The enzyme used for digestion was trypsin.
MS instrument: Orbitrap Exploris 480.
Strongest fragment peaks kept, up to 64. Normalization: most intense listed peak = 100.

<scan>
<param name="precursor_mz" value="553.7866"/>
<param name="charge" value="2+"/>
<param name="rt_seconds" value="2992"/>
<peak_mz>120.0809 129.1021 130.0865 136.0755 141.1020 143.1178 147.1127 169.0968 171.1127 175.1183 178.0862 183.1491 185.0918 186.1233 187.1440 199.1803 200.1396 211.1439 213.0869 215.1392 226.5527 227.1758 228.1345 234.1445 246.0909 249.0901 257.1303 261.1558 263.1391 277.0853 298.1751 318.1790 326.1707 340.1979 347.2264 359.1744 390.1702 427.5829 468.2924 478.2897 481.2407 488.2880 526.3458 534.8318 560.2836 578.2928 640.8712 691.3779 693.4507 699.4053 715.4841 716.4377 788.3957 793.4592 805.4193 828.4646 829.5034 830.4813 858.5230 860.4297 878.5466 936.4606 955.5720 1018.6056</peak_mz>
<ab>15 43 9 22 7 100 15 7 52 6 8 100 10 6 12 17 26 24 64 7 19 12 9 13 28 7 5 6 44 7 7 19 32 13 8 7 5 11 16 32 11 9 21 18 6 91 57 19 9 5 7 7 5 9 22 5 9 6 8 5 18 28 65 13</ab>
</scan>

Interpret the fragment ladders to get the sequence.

The neutral mass is 1105.559 Da for the 2+ precursor at m/z 553.7866.

y-ion ladder, read starting at the C-terminus, from H2O plus a proton (19.018):
y1 147.1127: +128.0949 = K
y? 261.1558: +114.0431 = tentatively N, or G + G
y? 318.1790: +57.0232 = G
y? 481.2407: +163.0617 = Y
y? 578.2928: +97.0521 = P
y? 691.3779: +113.0851 = L/I
y? 805.4193: +114.0414 = N
y? 936.4606: +131.0413 = M
End of the y ladder to MH+: 170.11 = a gap that fits A + V, or G + L/I (order open)

From these steps alone: [gap 170.11]MNLPYG[gap 114.0431]K. L stands for leucine or isoleucine, which have the same mass.

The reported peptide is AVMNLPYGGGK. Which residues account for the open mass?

AV weighs 170.106, for the gap of 170.11.
GG weighs 114.043, for the gap of 114.0431.
Calculated mass 1105.559 Da; observed 1105.559 Da.

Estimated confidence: 99%
Explained peaks: y1-H2O+ at 129.1021, y1-NH3+ at 130.0865, immonium Y at 136.0755, a2+ at 143.1178, y1+ at 147.1127, b2+ at 171.1127, y2-H2O+ at 186.1233, y3+ at 261.1558, y4+ at 318.1790, int(MNL) at 359.1744, y5+ at 481.2407, y6+ at 578.2928, y7+ at 691.3779, y8-NH3+ at 788.3957, y8+ at 805.4193, y9+ at 936.4606